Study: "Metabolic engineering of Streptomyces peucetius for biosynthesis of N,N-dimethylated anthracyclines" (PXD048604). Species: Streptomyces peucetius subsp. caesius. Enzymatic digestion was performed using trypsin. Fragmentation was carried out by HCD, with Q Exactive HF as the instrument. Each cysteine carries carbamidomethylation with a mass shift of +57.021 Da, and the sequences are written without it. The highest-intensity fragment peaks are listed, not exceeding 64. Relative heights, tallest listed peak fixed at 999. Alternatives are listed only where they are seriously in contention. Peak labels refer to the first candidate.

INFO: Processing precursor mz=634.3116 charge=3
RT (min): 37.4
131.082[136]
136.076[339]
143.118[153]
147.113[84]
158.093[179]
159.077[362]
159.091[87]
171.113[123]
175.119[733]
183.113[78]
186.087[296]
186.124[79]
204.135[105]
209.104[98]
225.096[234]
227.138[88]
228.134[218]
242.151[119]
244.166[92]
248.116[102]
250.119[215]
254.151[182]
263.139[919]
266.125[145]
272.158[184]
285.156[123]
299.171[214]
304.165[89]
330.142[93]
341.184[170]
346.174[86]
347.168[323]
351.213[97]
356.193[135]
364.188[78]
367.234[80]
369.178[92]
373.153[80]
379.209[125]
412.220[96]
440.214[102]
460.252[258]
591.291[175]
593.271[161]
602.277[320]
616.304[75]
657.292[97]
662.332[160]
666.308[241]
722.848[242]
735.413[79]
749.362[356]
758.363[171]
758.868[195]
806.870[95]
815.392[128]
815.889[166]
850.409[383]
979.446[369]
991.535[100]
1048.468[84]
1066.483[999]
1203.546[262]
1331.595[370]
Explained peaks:
175.119 → y1
347.168 → y3
460.252 → y4
591.291 → y5
662.332 → y6
749.362 → y7
850.409 → y8
979.446 → y9
1066.483 → y10
1203.546 → y11
602.277 → y11++
1331.595 → y13
666.308 → y13++
722.848 → y14++
758.363 → y15++
815.392 → y16++
159.077 → b2
272.158 → b3
158.093 → y1-NH3
330.142 → y3-NH3
1048.468 → y10-H2O
593.271 → y11-H2O++
657.292 → y13-H2O++
806.870 → y16-NH3++
254.151 → b3-H2O
369.178 → b4-NH3
440.214 → b5-NH3
131.082 → a2
244.166 → a3
143.118 → internal GL-CO
171.113 → internal GL
186.087 → internal NA
209.104 → internal AH
228.134 → internal LN
242.151 → internal AIG
266.125 → internal GAH
285.156 → internal GLN
299.171 → internal LNA
356.193 → internal GLNA
379.209 → internal IGAH
758.868 → y15++ M+1
815.889 → y16++ M+1
Possible peptides:
1. TGLNAIGAHSETSAMIGDR	99%
Formula: C77H129N25O29S; Bond coverage: 15 of 18; Protein match: HAD-IIA family hydrolase (OGH68_12920, A0ABY6I5M6); Position in protein: 192-210; Measured neutral mass: 1899.913 Da; Residues whose order the peaks leave open: T1-G2, G7-A8, G17-D18